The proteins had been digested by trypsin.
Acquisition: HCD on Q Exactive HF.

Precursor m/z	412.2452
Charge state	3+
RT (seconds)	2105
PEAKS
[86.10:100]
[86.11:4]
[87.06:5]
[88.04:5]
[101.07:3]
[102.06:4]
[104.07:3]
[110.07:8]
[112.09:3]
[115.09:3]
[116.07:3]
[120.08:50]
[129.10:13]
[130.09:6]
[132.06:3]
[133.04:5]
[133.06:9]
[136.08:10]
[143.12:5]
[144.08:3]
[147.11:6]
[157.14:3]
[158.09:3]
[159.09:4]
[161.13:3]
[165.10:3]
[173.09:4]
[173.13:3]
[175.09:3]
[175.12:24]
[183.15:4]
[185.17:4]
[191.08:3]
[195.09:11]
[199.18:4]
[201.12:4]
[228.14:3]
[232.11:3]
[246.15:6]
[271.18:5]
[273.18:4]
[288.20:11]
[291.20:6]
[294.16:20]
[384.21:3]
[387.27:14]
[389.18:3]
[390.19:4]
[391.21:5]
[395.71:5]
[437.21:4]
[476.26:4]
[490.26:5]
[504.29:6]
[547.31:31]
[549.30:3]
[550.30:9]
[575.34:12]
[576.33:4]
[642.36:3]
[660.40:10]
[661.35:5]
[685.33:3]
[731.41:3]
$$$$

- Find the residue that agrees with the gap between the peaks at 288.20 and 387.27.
  They sit 99.07 apart, and that matches valine (V) (residue mass 99.07).

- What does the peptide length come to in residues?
  11 residues long.

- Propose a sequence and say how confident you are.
  1) GHVPLALC[Carbamidomethyl]VLR: high, 99%

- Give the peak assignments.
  {"y_1": 175.12, "y_2": 288.20, "y_3": 387.27, "y_4": 547.31, "y_5": 660.40, "b_2": 195.09, "b_3": 294.16, "b_4": 391.21, "b_5": 504.29, "b_6": 575.34, "y_1-NH3": 158.09, "y_2-NH3": 271.18, "imm L/I": 86.10, "imm H": 110.07, "imm R-NH3": 112.09, "imm C(cam)": 133.04}

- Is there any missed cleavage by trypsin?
  It has none.

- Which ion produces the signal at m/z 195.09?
  mz=195.09; ion=b_2; description=the first 2 residues (GH), charge 1+

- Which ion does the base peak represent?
  m/z 86.10 = imm L/I; the immonium ion of leucine or isoleucine.

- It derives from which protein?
  Acyl-CoA synthetase short-chain family member 3, mitochondrial (ACSS3, Q9H6R3), residues 595 to 605.